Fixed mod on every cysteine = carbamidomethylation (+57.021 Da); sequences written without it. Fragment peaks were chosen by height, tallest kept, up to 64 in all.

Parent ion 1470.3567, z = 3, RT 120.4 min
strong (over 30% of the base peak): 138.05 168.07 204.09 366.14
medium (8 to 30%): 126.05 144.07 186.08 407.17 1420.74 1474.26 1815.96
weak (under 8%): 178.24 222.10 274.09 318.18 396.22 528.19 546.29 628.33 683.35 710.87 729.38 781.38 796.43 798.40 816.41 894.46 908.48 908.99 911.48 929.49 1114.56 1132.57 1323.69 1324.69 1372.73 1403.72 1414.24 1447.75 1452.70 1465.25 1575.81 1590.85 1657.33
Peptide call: IADTN(HexNAc5Hex4)ITSIPQGLPPSLTELHLDGNK isolated at M+1, probability 0.90
Calculated mass: 4407.0474 Da | Matched intensity: 84% | Bond coverage: 11 of 25 | From protein: Decorin (DCN, P07585) | Species: Homo sapiens | Neutral mass: 4408.048 Da (M+1 peak) | Order not shown by the fragments: I1-I6, P10-Q11, G12-L13, P15-E19, L22-D23, G24-K26
Fragment annotation: {"138.05": "HexNAc fragment oxonium", "144.07": "HexNAc fragment oxonium", "168.07": "HexNAc-2H2O oxonium", "186.08": "HexNAc-H2O oxonium", "204.09": "HexNAc oxonium", "318.18": "y3", "366.14": "HexHexNAc oxonium", "396.22": "internal-IPQG", "528.19": "Hex2HexNAc oxonium", "546.29": "y5", "628.33": "b6", "683.35": "y6", "710.87": "y13(2+)", "729.38": "b7", "796.43": "y7", "798.40": "b8-H2O", "816.41": "b8", "908.48": "y17(2+)", "908.99": "y17(2+) iso1", "911.48": "b9-H2O", "929.49": "b9", "1323.69": "y12", "1324.69": "y12 iso1", "1372.73": "Y0(2+)", "1403.72": "y13-NH3", "1420.74": "y13", "1474.26": "Y1(2+)", "1575.81": "Y2(2+)", "1590.85": "y15", "1815.96": "y17"}

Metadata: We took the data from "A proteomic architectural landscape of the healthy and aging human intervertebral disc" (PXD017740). Sample origin: Homo sapiens. Recorded for this sample: material: intervertebral disc; extract: 4M guanidine hydrochloride extract, tryptic peptides; fraction: high pH reversed-phase fraction 2. Digestion protease: trypsin. MS instrument: Orbitrap Fusion Lumos | fragmentation: HCD.